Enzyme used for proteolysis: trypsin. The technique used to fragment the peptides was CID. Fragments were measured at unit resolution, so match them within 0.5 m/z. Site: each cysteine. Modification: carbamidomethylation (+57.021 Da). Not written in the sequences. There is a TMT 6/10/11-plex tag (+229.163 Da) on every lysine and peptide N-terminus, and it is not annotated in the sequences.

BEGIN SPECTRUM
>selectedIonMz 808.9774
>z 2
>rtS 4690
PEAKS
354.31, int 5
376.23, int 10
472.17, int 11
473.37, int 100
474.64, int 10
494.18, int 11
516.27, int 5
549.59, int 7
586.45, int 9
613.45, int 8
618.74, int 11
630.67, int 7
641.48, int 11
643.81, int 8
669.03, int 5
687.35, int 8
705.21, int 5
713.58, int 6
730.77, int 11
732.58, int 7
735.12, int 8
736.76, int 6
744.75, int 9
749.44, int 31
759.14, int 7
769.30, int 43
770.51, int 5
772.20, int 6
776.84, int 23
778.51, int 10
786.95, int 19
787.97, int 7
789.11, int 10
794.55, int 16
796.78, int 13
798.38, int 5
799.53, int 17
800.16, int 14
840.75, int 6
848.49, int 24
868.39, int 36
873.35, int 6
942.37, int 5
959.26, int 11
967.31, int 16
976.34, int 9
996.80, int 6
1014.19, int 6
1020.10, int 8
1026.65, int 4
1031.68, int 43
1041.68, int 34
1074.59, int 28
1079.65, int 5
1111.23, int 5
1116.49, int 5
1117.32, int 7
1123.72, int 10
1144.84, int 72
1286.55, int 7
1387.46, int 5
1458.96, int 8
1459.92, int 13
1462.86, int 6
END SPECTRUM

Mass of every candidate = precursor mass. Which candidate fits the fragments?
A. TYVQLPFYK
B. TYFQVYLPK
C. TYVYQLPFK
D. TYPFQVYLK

B. Matched b and y ions per candidate: 5 for A, 15 for B, 5 for C and 6 for D.

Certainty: near certain
What each peak is:
376.23,y1
473.37,y2
494.18,b2
586.45,y3
613.45,a3
641.48,b3
643.81,y8(2+)
749.44,y4
769.30,b4
800.16,p-H2O(2+)
848.49,y5
868.39,b5
976.34,y6
1031.68,b6
1123.72,y7
1144.84,b7
1286.55,y8